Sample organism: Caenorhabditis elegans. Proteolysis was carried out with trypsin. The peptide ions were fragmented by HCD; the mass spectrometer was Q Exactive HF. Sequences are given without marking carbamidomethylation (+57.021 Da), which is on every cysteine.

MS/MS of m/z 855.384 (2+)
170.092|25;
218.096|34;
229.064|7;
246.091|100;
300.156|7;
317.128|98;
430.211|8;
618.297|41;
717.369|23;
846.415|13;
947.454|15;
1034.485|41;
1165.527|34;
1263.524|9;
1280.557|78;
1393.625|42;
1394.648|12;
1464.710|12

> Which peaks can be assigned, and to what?
218.096,a2
229.064,b2-NH3
246.091,b2
300.156,AID internal
317.128,b3
430.211,b4
618.297,y5
717.369,y6
846.415,y7
947.454,y8
1034.485,y9
1165.527,y10
1263.524,y11-NH3
1280.557,y11
1393.625,y12

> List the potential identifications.
1. NMAIDMSTEVSNQNR: almost certain, 99%

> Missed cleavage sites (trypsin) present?
Zero.

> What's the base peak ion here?
The ion observed at m/z 246.091 is b2. It represents the first 2 residues (NM), charge 1+.

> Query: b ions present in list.
b2, b3 and b4.